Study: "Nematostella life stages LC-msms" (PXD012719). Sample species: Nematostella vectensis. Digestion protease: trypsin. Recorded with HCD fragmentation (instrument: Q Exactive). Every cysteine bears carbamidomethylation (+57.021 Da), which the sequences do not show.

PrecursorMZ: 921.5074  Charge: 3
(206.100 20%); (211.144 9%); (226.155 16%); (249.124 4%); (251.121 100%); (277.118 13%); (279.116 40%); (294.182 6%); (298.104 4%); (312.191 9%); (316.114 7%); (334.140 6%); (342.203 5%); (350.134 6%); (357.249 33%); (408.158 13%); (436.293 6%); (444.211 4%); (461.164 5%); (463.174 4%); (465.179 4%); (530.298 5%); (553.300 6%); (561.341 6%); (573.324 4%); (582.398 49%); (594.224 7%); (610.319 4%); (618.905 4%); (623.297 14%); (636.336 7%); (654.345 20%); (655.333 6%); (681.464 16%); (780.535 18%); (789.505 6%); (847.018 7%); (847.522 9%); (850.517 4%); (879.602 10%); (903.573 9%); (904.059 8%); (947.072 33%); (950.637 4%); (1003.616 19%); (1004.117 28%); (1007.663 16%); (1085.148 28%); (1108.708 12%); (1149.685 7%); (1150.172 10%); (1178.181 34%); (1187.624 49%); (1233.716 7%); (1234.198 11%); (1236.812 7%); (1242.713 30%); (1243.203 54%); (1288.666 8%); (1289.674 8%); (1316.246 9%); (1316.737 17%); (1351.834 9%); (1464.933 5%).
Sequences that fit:
1. MFEGEYLSLDLLDKTGAVVVPKPIK (almost certain)
Chemical formula: C128H208N28O37S | Calculated mass: 2761.4976 Da | Matched intensity: 70% | Source protein: protein-ribulosamine 3-kinase (NEMVEDRAFT_v1g166358, A7S4K9) | Protein positions: 60-84 | Protein's organism: Nematostella vectensis | Measured neutral mass: 2761.500 Da | Order not fixed by the main ion series: S8-L9, P21-K22, P23-K25
Peak identities: 211.144: int(PI); 226.155: int(PK); 249.124: int(FE-CO); 251.121: a2; 277.118: int(FE); 279.116: b2; 298.104: int(EGE-H2O); 316.114: int(EGE); 334.140: int(FEG); 342.203: int(LDL); 350.134: int(GEY); 357.249: y3; 408.158: b3; 436.293: int(PKPI); 465.179: b4; 582.398: y5; 594.224: b5; 618.905: y12^2+; 681.464: y6; 780.535: y7; 789.505: y15^2+; 847.018: y16^2+; 847.522: y16^2+ iso1; 879.602: y8; 947.072: y18^2+; 950.637: y9; 1003.616: y19^2+; 1004.117: y19^2+ iso1; 1007.663: y10; 1085.148: y20^2+; 1108.708: y11; 1178.181: y22^2+; 1234.198: y23-NH3^2+; 1236.812: y12; 1242.713: y23^2+; 1316.246: y24^2+; 1316.737: y24^2+ iso1; 1351.834: y13; 1464.933: y14